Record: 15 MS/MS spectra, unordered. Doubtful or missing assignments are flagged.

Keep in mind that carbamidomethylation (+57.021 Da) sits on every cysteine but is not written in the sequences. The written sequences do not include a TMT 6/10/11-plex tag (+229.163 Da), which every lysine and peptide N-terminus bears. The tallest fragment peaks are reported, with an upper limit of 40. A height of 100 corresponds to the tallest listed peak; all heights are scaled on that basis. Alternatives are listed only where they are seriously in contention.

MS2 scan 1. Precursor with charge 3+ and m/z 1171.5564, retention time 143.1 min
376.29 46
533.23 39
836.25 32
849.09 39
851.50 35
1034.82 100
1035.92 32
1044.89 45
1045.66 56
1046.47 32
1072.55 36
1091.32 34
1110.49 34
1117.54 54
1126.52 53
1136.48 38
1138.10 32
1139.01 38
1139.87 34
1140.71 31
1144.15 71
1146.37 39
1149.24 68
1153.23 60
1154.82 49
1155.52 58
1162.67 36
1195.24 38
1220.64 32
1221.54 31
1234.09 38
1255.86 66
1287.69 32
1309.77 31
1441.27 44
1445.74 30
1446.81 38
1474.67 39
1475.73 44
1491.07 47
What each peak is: 533.23: y5; 1034.82: y20(2+); 1287.69: b11; 1445.74: b13; 1146.37: b21(2+); 1441.27: b27(2+); 1491.07: b28(2+)
Call: DAPSGIGSIFLSASELEDGSEEM[+15.9949]GQGAVSSSPR, probability 60%

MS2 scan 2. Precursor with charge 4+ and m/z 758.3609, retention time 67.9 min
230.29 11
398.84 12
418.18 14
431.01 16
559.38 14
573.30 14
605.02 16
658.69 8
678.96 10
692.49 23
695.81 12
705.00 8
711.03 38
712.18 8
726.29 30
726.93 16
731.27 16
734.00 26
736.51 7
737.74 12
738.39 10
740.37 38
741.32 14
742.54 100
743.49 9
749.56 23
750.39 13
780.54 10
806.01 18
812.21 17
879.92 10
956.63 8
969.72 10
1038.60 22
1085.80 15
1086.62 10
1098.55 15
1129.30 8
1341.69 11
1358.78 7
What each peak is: 431.01: y7(2+); 711.03: y12(2+); 812.21: y14(2+); 969.72: y17(2+); 692.49: y18(3+); 726.29: y19(3+); 559.38: b4; 956.63: b9; 605.02: b11(2+); 705.00: b13(2+); 806.01: b15(2+); 695.81: b13-H2O(2+)
Call: GNASPGAATHDSLSDYGPQDSRPTPM[+15.9949]R, probability 90%
Calculated monoisotopic mass: 3029.4100 Da; From protein: Transcription factor 20 (TCF20, Q9UGU0)

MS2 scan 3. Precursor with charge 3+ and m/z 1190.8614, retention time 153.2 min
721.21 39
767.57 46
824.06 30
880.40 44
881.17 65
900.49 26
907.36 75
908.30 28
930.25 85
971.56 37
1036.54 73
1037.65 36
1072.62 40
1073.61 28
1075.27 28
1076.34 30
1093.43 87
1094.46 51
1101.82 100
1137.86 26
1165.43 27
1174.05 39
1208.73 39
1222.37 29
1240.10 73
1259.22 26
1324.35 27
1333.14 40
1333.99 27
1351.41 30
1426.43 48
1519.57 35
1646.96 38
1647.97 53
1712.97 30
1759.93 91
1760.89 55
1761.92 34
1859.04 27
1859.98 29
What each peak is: 721.21: y6; 907.36: y8; 1036.54: y9; 1093.43: y10; 1222.37: y11; 1351.41: y12; 900.49: b7; 971.56: b8; 1072.62: b9; 1646.96: b14; 824.06: b14(2+); 1759.93: b15; 880.40: b15(2+); 1859.04: b16; 930.25: b16(2+); 1647.97: b29(2+); 1101.82: b19-H2O(2+); 1259.22: b22-H2O(2+); 1075.27: y19-H2O(2+) or y10-H2O; 908.30: y8 M+1; 1037.65: y9 M+1; 1073.61: b9 M+1; 1094.46: y10 M+1; 1760.89: b15 M+1; 1859.98: b16 M+1
Call: AVNSLGEATCTAELIVETMEEGEGEGEEEEE, probability 90%
Calculated monoisotopic mass: 3569.5600 Da; From protein: Myosin light chain kinase, smooth muscle (MYLK, Q15746)

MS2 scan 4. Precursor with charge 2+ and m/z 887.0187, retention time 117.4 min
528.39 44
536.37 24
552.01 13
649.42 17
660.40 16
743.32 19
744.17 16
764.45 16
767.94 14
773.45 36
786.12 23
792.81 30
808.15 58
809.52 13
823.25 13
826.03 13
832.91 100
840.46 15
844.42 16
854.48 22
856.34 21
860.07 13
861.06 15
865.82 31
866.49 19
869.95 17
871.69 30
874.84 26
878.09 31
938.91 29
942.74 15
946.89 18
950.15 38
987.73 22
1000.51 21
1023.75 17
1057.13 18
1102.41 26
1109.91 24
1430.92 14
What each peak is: 536.37: y2; 649.42: y3; 1000.51: y6; 1430.92: y10; 660.40: b4; 773.45: b5; 987.73: b7; 878.09: p-H2O(2+)
Call: LTSELITHICK, probability 98%
Calculated monoisotopic mass: 1772.0272 Da; From protein: Interferon-induced GTP-binding protein Mx1 (MX1, P20591)

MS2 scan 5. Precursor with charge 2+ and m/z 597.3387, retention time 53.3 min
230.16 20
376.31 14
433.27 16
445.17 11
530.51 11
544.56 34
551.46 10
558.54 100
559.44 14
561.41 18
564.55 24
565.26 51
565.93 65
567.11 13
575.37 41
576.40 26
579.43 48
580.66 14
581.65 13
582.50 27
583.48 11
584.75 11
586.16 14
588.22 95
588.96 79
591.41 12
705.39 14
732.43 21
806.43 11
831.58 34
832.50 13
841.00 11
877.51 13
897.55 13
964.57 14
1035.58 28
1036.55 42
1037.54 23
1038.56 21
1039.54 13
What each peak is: 561.41: y5; 705.39: y7; 806.43: y8; 877.51: y9; 732.43: b6; 831.58: b7; 588.22: p-H2O(2+); 832.50: b7 M+1
Call: SATGSVVSTR, probability 99%
Calculated monoisotopic mass: 1192.6615 Da; From protein: Structural maintenance of chromosomes protein 6 (SMC6, Q96SB8)

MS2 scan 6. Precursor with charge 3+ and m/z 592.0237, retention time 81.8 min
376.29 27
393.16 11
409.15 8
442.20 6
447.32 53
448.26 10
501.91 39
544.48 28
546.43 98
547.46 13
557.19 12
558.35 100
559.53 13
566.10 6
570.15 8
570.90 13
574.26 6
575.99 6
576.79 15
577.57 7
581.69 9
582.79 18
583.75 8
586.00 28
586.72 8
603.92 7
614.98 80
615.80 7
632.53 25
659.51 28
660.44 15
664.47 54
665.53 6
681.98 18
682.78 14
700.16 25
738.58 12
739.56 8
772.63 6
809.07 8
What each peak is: 376.29: y1; 447.32: y2; 546.43: y3; 659.51: y4; 772.63: y5; 409.15: b6(2+); 501.91: b8(2+); 558.35: b9(2+); 614.98: b10(2+); 664.47: b11(2+); 700.16: b12(2+); 448.26: y2 M+1; 547.46: y3 M+1; 660.44: y4 M+1
Call: RSGASEANLIVAK, probability 99%
Calculated monoisotopic mass: 1773.0514 Da; From protein: Proliferation marker protein Ki-67 (MKI67, P46013)

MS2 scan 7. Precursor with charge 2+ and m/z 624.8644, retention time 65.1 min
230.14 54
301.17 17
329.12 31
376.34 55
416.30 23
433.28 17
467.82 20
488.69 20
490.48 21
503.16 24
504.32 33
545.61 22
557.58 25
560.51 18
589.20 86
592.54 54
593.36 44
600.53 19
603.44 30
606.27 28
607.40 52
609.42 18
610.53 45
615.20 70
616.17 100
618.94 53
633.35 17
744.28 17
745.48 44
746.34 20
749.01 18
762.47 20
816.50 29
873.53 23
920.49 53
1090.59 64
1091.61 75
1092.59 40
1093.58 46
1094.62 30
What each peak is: 376.34: y1; 433.28: y2; 504.32: y3; 633.35: y4; 762.47: y5; 920.49: y7; 416.30: b2; 745.48: b5; 816.50: b6; 873.53: b7; 301.17: a1; 616.17: p-H2O(2+); 746.34: b5 M+1
Call: VSAEEAGK, probability 99%
Calculated monoisotopic mass: 1247.7127 Da; From protein: Nucleolar pre-ribosomal-associated protein 1 (URB1, O60287)

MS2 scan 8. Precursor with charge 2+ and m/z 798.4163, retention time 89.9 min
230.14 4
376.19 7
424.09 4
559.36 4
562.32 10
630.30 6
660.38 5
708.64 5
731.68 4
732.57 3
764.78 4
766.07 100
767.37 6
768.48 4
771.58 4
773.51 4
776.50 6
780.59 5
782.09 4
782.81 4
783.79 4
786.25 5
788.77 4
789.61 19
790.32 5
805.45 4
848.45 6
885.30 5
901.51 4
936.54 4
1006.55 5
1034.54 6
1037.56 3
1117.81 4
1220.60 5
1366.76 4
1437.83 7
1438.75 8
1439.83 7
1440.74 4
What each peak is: 376.19: y1; 562.32: y3; 805.45: y5; 936.54: y6; 1037.56: y7; 559.36: b3; 660.38: b4; 848.45: b6; 1034.54: b7; 1220.60: b9; 773.51: b5-H2O; 1006.55: a7; 789.61: p-H2O(2+)
Call: SNQTMGWGEK, probability 99%
Calculated monoisotopic mass: 1594.8179 Da; From protein: Mitogen-activated protein kinase kinase kinase kinase 4 (MAP4K4, O95819)

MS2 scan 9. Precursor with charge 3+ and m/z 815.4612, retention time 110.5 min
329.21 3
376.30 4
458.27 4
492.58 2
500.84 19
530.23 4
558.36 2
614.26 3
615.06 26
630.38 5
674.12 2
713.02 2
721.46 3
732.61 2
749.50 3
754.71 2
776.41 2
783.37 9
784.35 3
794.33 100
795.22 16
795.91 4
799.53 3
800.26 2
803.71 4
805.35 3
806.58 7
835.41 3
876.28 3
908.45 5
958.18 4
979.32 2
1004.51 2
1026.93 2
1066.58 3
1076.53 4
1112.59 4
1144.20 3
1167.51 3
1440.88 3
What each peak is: 376.30: y1; 530.23: y3; 500.84: y5(2+); 558.36: y6(2+); 615.06: y7(2+); 1440.88: y9; 329.21: b1; 458.27: b2; 630.38: b4; 1004.51: b7; 958.18: b13(2+)
Call: VEGDM[+15.9949]QVPDLDIKGPK, probability 99%
Calculated monoisotopic mass: 2443.3601 Da; From protein: Neuroblast differentiation-associated protein AHNAK (AHNAK, Q09666)

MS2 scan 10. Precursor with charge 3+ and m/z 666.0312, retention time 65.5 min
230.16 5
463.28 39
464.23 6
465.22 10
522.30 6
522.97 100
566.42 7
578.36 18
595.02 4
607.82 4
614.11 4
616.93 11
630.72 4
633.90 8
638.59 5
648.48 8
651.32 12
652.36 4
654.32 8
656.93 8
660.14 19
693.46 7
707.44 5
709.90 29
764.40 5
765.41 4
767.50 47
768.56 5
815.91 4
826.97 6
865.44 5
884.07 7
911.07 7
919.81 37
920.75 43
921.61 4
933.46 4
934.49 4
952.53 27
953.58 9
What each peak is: 463.28: y2; 578.36: y3; 693.46: y4; 764.40: y5; 865.44: y6; 952.53: y7; 826.97: y11(2+); 465.22: b4(2+); 522.97: b5(2+); 566.42: b6(2+); 616.93: b7(2+); 709.90: b9(2+); 767.50: b10(2+); 934.49: y7-H2O; 660.14: p-H2O(3+); 464.23: y2 M+1; 953.58: y7 M+1
Call: NVKEDSTADDSK, probability 99%
Calculated monoisotopic mass: 1995.0729 Da; From protein: Proliferation marker protein Ki-67 (MKI67, P46013)

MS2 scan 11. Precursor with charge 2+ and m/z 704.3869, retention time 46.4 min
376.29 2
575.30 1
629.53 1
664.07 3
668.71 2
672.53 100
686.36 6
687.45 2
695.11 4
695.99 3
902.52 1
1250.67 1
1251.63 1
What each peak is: 376.29: y1; 575.30: y3; 686.36: y4-NH3
Call: M[+15.9949]EAQQAQK, probability 90%
Calculated monoisotopic mass: 1406.7593 Da; From protein: A-kinase anchor protein 12 (AKAP12, Q02952)

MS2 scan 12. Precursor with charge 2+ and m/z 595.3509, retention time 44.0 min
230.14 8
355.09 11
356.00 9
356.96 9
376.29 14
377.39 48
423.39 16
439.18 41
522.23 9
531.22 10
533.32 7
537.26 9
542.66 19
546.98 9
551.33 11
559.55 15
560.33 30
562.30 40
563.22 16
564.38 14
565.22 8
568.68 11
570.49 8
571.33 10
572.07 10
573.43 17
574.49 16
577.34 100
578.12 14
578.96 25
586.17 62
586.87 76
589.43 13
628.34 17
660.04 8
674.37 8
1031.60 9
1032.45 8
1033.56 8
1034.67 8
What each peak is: 376.29: y1; 560.33: y3; 573.43: b3; 586.17: p-H2O(2+)
Call: QQSGSPK, probability 80%

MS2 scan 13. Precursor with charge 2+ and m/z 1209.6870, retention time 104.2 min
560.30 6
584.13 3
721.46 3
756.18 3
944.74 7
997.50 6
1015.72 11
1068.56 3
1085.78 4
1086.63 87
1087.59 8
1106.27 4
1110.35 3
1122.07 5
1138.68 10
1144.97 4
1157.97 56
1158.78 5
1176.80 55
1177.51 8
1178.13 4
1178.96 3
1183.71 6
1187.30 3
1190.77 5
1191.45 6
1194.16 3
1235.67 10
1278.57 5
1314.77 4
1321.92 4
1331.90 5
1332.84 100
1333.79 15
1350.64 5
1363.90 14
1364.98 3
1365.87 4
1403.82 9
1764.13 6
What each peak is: 560.30: y3; 1138.68: y9; 1235.67: y10; 1332.84: y11; 1403.82: y12; 1764.13: y16; 1015.72: b9; 1086.63: b10; 1183.71: b11; 1314.77: y11-H2O; 997.50: b9-H2O; 1068.56: b10-H2O; 1087.59: b10 M+1; 1333.79: y11 M+1
Call: SPAVATSTAAPPPPSSPLPSK, probability 90%
Calculated monoisotopic mass: 2417.3572 Da; From protein: Ubiquitin-associated protein 2-like (UBAP2L, Q14157)

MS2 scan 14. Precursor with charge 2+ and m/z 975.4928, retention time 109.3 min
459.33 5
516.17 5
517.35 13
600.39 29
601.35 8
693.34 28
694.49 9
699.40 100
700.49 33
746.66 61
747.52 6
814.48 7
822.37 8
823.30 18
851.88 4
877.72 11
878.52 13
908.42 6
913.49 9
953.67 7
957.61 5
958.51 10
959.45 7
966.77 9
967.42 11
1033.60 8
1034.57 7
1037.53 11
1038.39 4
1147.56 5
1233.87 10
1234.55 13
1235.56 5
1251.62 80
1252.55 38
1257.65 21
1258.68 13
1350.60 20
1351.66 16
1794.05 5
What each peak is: 600.39: y5; 699.40: y6; 814.48: y7; 913.49: y8; 1257.65: y11; 693.34: b4; 908.42: b6; 1037.53: b7; 1251.62: b9; 1350.60: b10; 1234.55: b9-NH3; 966.77: p-H2O(2+); 967.42: p-NH3(2+); 601.35: y5 M+1; 694.49: b4 M+1; 700.49: y6 M+1; 1038.39: b7 M+1; 1235.56: b9-NH3 M+1; 1252.55: b9 M+1; 1258.68: y11 M+1; 1351.66: b10 M+1
Call: FNSDTNEVDVPLNTR, probability 90%
Calculated monoisotopic mass: 1948.9693 Da; From protein: Bone morphogenetic protein receptor type-1A (BMPR1A, P36894)

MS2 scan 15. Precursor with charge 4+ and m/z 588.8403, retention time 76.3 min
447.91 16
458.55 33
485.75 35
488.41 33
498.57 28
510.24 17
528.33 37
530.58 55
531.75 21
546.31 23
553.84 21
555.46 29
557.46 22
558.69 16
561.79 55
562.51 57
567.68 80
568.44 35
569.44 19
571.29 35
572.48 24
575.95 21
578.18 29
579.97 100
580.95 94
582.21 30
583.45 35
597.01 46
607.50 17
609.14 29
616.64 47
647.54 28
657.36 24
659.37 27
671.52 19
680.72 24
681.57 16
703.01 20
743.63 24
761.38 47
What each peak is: 616.64: y10(2+); 680.72: y11(2+); 528.33: b3; 561.79: b9(2+); 597.01: b10(2+); 647.54: b11(2+); 510.24: b3-H2O
Call: VAQPPLSAQATGSGQPTRK, probability 90%
Calculated monoisotopic mass: 2351.3327 Da; From protein: E3 ubiquitin-protein ligase ZNF598 (ZNF598, Q86UK7)

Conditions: Organism of origin: Homo sapiens. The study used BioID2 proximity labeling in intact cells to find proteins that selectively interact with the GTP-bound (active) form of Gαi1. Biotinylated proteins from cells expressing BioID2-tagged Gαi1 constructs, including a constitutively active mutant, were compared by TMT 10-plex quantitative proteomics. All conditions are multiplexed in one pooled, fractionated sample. The proteins were cleaved with trypsin. Instrument: Orbitrap Fusion, CID. Fragment m/z values are accurate only to about 0.5.